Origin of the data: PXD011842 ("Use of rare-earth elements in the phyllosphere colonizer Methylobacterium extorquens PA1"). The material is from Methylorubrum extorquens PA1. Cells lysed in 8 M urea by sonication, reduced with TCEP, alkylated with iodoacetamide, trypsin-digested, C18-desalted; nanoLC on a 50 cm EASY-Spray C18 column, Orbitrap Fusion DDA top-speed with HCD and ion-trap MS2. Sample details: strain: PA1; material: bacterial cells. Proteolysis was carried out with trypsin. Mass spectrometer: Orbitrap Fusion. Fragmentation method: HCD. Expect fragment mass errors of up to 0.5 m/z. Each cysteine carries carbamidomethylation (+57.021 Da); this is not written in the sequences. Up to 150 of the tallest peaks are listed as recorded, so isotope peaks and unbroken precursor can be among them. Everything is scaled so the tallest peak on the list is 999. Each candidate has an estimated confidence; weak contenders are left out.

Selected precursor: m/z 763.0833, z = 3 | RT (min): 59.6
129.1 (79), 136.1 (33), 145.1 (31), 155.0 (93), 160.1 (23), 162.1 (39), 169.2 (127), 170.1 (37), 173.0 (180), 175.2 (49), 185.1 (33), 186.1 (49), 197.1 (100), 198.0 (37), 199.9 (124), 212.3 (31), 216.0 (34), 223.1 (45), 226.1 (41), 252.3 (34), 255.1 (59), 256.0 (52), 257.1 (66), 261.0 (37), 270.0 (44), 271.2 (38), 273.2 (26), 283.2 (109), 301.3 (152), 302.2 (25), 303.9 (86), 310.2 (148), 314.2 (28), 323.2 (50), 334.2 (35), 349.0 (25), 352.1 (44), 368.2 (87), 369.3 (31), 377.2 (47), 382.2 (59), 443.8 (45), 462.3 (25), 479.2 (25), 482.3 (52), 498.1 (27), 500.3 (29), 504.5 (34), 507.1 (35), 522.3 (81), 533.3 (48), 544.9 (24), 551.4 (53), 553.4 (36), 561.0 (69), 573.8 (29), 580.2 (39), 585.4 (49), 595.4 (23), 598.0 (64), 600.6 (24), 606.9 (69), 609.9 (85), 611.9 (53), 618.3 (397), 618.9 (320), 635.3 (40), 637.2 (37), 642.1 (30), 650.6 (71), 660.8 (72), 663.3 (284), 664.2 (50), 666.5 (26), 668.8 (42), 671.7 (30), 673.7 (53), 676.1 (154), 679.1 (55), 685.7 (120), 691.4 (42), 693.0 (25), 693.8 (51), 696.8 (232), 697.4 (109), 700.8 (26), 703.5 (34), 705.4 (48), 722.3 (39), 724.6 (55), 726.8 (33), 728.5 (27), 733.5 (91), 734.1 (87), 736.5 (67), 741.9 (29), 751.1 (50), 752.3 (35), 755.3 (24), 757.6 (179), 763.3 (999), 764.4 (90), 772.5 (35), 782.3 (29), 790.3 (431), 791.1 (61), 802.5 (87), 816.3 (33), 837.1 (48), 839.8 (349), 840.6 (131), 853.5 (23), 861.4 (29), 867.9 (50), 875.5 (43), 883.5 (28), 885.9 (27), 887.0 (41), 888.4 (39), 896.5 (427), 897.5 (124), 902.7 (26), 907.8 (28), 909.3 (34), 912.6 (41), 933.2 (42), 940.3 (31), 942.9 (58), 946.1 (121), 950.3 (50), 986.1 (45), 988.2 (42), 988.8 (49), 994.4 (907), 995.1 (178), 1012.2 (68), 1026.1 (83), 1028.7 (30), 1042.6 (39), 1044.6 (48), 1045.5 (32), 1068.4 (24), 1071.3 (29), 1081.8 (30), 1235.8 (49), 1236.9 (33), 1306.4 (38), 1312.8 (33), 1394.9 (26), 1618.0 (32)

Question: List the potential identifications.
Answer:
1) GAATPVLVIDDHPIVLQGCRR (prob. 99%)

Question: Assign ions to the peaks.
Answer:
- b2, 129.1
- b3, 199.9
- y10-NH3^2 or b7, 609.9
- y10^2, 618.3
- y17^3, 663.3
- y5, 676.1
- y18^3, 696.8
- y12^2, 733.5
- y13^2, 790.3
- y14^2, 839.8
- y7, 888.4
- y17^2, 994.4

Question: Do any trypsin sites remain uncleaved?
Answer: The sequence shows 1: after R20.

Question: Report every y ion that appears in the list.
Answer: y5, y7, y10, y12, y13, y14, y17 and y18.